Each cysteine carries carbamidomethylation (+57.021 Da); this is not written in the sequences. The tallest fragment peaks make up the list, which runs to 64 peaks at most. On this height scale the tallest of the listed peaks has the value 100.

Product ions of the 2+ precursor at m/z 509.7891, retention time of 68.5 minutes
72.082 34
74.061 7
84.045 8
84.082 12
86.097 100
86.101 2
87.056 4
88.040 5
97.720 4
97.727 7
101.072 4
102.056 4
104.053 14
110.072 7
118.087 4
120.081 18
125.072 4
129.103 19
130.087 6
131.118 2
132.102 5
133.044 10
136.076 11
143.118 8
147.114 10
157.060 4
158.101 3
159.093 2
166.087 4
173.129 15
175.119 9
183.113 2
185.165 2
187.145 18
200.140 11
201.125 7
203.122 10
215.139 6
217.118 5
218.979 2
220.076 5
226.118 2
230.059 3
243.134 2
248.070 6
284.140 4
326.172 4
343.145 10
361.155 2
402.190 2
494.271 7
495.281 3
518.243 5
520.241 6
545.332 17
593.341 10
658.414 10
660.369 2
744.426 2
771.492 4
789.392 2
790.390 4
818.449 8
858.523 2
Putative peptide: CSILPSTIK
Confidence: high
Modifications: only the fixed ones
Elemental formula: C44H79N11O14S
Calculated monoisotopic mass: 1017.5529 Da
Precursor error: +10.6 ppm
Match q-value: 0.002
Protein: Prosaposin (NEMVEDRAFT_v1g248018, A7SXX5)
Position in protein: 273-281
Peak identities: {"74.061": "Imm-T", "84.082": "Imm-K-NH3", "86.097": "Imm-L/I", "129.103": "y1-H2O", "130.087": "y1-NH3", "133.044": "a1", "147.114": "y1", "220.076": "a2", "230.059": "b2-H2O", "248.070": "b2", "343.145": "b3-H2O", "361.155": "b3", "545.332": "y5", "658.414": "y6", "771.492": "y7", "858.523": "y8"}

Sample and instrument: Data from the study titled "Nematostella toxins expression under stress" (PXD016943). Material from Nematostella vectensis was analysed. Experimental condition: material: whole polyps (3 females pooled); strain: North Carolina population; treatment: control (20 °C, normal conditions). The protease here was trypsin. Spectra were acquired by HCD fragmentation; the instrument was Q Exactive.